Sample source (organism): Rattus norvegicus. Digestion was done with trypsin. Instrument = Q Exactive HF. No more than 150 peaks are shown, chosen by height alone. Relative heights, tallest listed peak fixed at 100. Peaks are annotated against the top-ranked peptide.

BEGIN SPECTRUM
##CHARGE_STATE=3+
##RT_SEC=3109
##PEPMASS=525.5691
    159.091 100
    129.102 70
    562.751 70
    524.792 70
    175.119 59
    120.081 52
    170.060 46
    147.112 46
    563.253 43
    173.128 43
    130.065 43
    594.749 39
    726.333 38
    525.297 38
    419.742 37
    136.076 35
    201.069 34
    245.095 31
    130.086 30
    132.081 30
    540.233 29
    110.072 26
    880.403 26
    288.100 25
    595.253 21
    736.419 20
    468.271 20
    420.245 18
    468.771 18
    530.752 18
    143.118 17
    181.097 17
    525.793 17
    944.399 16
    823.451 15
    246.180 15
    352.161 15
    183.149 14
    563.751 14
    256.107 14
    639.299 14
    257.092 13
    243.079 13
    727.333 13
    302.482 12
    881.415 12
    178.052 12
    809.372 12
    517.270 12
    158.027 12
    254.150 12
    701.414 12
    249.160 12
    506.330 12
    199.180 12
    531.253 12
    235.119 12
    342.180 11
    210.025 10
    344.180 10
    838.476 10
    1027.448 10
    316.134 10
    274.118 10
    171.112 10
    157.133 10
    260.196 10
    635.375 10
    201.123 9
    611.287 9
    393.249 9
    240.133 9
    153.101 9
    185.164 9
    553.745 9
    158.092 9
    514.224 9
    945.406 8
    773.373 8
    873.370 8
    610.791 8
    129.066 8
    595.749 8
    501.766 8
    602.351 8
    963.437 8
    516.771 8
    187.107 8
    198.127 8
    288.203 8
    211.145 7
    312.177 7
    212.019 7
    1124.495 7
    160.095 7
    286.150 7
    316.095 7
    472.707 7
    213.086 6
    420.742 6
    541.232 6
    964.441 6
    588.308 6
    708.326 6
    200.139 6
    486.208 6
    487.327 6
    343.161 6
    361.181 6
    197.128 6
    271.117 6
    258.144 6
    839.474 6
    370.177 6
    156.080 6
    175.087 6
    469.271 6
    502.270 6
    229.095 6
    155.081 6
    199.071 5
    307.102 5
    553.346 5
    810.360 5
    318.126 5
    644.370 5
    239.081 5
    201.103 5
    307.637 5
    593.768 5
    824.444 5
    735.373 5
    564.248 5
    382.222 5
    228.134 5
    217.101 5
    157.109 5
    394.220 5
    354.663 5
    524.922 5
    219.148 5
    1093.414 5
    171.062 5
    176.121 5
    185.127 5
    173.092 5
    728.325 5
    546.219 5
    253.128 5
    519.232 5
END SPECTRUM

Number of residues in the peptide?
The peptide is 12 residues long.

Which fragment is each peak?
159.09 (W immonium) | 562.75 (y9-CH4SO²⁺) | 175.12 (y1) | 563.25 (y9-CH4SO²⁺ M+1) | 594.75 (y9²⁺) | 726.33 (y5) | 540.23 (y3) | 110.07 (H immonium) | 880.40 (y7-CH4SO) | 595.25 (y9²⁺ M+1) | 944.40 (y7) | 563.75 (y9-CH4SO²⁺ M+2) | 256.11 (b2-H2O) | 639.30 (y4) | 727.33 (y5 M+1) | 809.37 (y6-CH4SO) | 1027.45 (y8-CH4SO) | 316.13 (internal PM(ox)A) | 274.12 (b2) | 158.09 (y1-NH3) | 514.22 (y8-CH4SO²⁺) | 945.41 (y7 M+1) | 873.37 (y6) | 312.18 (y2) | 1124.50 (y9-CH4SO) | 160.10 (W immonium M+1) | 472.71 (y7²⁺) | 541.23 (y3 M+1) | 708.33 (y5-H2O) | 564.25 (y9-CH4SO²⁺ M+3) | 157.11 (y1-H2O) | 354.66 (y5-H2O²⁺) | 176.12 (y1 M+1) | 546.22 (y8²⁺)

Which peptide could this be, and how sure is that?
  WSLPM(ox)AM(ox)SVC(nem)HR (prob. 0.99)

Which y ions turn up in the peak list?
y1, y2, y3, y4, y5, y6, y7, y8 and y9.

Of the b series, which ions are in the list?
b2.

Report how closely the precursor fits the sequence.
Calculated m/z: 525.5686; error: +0.9 ppm.

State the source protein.
Succinate dehydrogenase cytochrome b560 subunit, mitochondrial (Sdhc, F7FI92), residues 61 to 72.